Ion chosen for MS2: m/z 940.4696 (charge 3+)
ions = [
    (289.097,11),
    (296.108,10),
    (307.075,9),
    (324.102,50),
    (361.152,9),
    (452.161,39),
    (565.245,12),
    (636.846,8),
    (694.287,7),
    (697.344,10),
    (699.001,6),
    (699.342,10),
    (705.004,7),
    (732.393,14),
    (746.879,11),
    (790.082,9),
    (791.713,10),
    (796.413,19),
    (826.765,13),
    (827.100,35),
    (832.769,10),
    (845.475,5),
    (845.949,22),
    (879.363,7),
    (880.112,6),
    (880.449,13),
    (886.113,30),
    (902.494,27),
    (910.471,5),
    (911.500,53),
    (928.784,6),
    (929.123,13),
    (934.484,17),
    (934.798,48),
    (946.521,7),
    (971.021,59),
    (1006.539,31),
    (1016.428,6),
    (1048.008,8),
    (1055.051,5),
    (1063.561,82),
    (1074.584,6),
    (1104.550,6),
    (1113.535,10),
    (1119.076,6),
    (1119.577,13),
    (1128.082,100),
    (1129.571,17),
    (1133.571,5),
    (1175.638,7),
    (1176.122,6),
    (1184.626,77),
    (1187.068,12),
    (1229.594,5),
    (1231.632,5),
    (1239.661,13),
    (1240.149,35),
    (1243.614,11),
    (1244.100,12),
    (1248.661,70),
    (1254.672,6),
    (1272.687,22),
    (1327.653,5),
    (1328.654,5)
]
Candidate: YC(cam)QLENAHLVVVTSRDEQNFLQR
Est. probability: 0.99
Formula: C121H191N37O39S
Calculated monoisotopic mass: 2818.3821 Da
Intensity explained: 70%
Cleavages seen: 13 of 22
From protein: Asialoglycoprotein receptor 1 (Asgr1, P34927)
Residues: 180-202
Species: Mus musculus
Neutral mass: 2818.387 Da
Fragment annotation:
y(7) 934.484
y(11)++ 697.344
y(12)++ 746.879
y(13)++ 796.413
y(14)++ 845.949
y(15)++ 902.494
y(16)++ 971.021
y(17)++ 1006.539
y(18)++ 1063.561
y(19)++ 1128.082
y(20)++ 1184.626
y(20)+++ 790.082
y(21)++ 1248.661
y(21)+++ 832.769
y(22)+++ 886.113
b(2) 324.102
b(3) 452.161
b(4) 565.245
b(5) 694.287
b(7) 879.363
b(8) 1016.428
b(11) 1327.653
y(18)-NH3++ 1055.051
y(19)-H2O++ 1119.076
y(19)-NH3++ 1119.577
y(20)-NH3++ 1176.122
y(21)-H2O++ 1239.661
y(21)-NH3++ 1240.149
a(2) 296.108
p-NH3+++ 934.798
int C(cam)Q 289.097
b(11) iso1 1328.654
Looks chimeric with: VISHAISEHVEDAGVHSGDATLM(ox)LPTQTISQGAIEK/4 at m/z 940.22, with y(7) 732.393, y(8) 845.475, y(9) 946.521, y(10) 1074.584, y(12) 1272.687

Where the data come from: Species of origin: Mus musculus. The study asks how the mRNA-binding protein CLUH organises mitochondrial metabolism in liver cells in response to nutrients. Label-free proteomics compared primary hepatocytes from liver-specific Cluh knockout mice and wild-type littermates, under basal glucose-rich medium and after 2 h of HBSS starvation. Proteins extracted in 4% SDS, acetone precipitated, reduced/alkylated, LysC/trypsin digested, SDB-RPS StageTip desalted; Easy nLC 1000 with 50 cm C18 column, 240 min gradient, Q Exactive Plus DDA top10 HCD; MaxQuant LFQ. Sample conditions: material: primary hepatocytes; genotype: liver-specific Cluh knockout. enzyme=trypsin. Acquired with HCD fragmentation.